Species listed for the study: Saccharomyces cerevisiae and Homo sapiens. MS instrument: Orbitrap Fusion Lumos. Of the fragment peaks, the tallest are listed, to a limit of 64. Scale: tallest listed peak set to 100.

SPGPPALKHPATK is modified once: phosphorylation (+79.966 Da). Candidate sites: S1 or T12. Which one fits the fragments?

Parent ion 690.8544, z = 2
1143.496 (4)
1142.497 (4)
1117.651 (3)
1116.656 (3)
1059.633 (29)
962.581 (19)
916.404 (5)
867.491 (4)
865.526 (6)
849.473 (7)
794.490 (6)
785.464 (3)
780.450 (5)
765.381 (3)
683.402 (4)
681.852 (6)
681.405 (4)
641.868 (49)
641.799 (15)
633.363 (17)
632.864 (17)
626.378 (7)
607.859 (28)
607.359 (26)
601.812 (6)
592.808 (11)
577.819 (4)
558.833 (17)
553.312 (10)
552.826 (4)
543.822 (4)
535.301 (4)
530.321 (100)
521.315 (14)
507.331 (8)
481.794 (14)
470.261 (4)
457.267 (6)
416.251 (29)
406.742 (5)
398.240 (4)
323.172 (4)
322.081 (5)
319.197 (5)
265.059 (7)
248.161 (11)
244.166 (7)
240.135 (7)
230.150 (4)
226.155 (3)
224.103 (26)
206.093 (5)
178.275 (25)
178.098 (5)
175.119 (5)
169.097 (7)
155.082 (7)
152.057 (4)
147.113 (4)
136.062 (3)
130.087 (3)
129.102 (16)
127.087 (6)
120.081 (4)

Ion(s) y4 at 416.251, y10++ at 530.321 and y10 at 1059.633: match for S1, no match for T12. The position is S1, as in S[Phospho]PGPPALKHPATK.

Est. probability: 99%
Ion assignments: y10++ (530.321) | precursor-H3PO4++ (641.868) | y4 (416.251) | y10 (1059.633) | y12++ isotope (607.859) | y12++ (607.359) | b3-H3PO4 (224.103) | y9 (962.581) | y11++ (558.833) | y1-H2O (129.102) | y10-H2O++ (521.315) | y9++ (481.794) | y2 (248.161) | y5 (553.312) | PPALK internal (507.331) | PG internal (155.082) | PA internal (169.097) | b2 (265.059) | y8 (865.526) | PG-CO internal (127.087) | y7 (794.490) | precursor-H2O++ (681.852) | b3 (322.081) | y3 (319.197) | y2-H2O (230.150) | y1 (147.113) | y6 (681.405) | GPPA internal (323.172) | y5-H2O (535.301) | b9-H3PO4 (867.491) | y4-H2O (398.240) | y1-NH3 (130.087) | y11 isotope (1117.651) | y11 (1116.656)